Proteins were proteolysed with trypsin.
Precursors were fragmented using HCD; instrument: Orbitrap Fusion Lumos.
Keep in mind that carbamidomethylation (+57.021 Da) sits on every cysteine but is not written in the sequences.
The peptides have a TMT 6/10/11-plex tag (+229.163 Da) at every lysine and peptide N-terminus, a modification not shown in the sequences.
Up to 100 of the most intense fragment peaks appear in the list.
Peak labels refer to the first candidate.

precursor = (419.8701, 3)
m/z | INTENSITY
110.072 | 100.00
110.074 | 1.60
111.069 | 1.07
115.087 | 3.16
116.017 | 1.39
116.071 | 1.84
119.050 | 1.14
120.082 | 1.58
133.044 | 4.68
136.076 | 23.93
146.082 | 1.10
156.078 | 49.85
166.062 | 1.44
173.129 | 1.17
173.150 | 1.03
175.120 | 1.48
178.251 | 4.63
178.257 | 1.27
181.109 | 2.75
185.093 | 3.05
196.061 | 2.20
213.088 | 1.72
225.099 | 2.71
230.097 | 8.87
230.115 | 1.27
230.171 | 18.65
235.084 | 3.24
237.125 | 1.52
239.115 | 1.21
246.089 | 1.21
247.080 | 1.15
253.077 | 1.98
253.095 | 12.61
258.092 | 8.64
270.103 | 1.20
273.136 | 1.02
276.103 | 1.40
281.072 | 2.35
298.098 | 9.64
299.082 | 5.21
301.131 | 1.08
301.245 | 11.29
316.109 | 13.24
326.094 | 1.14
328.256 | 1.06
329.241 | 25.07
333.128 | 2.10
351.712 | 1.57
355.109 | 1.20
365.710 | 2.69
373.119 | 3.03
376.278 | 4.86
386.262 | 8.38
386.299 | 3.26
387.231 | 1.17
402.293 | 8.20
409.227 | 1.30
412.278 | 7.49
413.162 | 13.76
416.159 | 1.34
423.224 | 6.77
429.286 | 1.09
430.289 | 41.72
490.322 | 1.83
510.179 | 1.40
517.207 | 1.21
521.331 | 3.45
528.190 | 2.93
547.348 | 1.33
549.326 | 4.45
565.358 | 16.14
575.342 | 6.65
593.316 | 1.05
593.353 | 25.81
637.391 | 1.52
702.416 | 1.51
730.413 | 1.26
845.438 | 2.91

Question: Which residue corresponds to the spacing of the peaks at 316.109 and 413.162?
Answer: The gap equals 97.053 and corresponds to proline (P), which has a residue mass of 97.053.

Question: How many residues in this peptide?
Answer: Residue count: 8.

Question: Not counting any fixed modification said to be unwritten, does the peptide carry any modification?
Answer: None.

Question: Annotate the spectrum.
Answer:
y1 +H: 156.078
y2 +C: 316.109
y3 +P: 413.162
y4 +D: 528.190
y5++ +H: 333.128
b1 +V: 329.241
b2 +T: 430.289
b3 +Y: 593.353
b4 +H: 730.413
b4++: 365.710
b5 +D: 845.438
b5++: 423.224
y2-H2O: 298.098
y4-H2O: 510.179
b2-H2O: 412.278
b3-H2O: 575.342
a1: 301.245
a2: 402.293
a3: 565.358
a4: 702.416
internal DP-CO: 185.093
internal DP: 213.088
internal HD-CO: 225.099
internal PC-CO: 230.097
internal HD: 253.095
internal PC: 258.092
internal YH-CO: 273.136
internal YH: 301.131
internal DPC: 373.119
internal YHD: 416.159
internal TYHD: 517.207
imm H: 110.072
imm C(cam): 133.044
imm Y: 136.076
whole tag: 230.171

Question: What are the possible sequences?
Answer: VTYHDPCH
How sure: 99%

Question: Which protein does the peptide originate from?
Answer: Glycolate oxidase iron-sulfur subunit (Dhaf_4517, B8FWM0), residues 314 to 321; number of other genes with the same peptide: 2.

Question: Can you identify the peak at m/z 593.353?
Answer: mz=593.353; ion=b3; description=the first 3 residues (VTY), charge 1+

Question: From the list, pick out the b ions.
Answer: b1, b2, b3, b4 and b5.